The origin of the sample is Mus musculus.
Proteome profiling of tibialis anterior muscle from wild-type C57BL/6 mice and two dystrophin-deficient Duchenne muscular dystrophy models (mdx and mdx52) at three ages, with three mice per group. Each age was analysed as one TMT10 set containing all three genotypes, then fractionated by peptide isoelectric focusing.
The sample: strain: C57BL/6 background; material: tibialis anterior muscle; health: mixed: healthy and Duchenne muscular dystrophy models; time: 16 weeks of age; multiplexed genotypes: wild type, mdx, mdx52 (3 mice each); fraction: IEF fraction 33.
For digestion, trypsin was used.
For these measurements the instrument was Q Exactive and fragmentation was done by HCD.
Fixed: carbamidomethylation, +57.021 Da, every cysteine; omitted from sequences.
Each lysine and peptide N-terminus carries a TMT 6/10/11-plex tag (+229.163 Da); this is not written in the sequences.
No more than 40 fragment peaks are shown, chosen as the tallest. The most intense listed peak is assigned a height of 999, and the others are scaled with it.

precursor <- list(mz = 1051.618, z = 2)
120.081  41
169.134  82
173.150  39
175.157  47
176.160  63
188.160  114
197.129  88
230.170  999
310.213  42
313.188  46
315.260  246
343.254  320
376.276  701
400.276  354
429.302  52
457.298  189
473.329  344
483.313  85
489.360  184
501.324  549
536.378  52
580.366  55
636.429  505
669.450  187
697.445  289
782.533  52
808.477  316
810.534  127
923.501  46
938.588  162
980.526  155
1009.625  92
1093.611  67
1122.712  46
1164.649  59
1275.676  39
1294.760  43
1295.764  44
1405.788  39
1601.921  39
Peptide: LGTPVLQALGDGDFIK (confidence 0.99)
Modified residues: only the fixed ones
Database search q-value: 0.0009
Protein match: Phosphoenolpyruvate carboxykinase [GTP], mitochondrial (Pck2, Q8BH04)
Protein positions: 194-209
What each peak is: 120.081 = immonium F | 169.134 = PV-CO internal | 197.129 = PV internal | 230.170 = intact tag | 310.213 = PVL internal | 313.188 = LQA internal | 315.260 = a1 | 343.254 = b1 | 376.276 = y1 | 400.276 = b2 | 473.329 = a3 | 483.313 = b3-H2O | 489.360 = y2 | 501.324 = b3 | 580.366 = b4-H2O | 636.429 = y3 | 669.450 = a5 | 697.445 = b5 | 782.533 = a6 | 808.477 = y5 | 810.534 = b6 | 923.501 = y6 | 938.588 = b7 | 980.526 = y7 | 1009.625 = b8 | 1093.611 = y8 | 1122.712 = b9 | 1164.649 = y9 | 1275.676 = y10-NH3 | 1294.760 = b11 | 1295.764 = b11 isotope | 1405.788 = y11 | 1601.921 = y13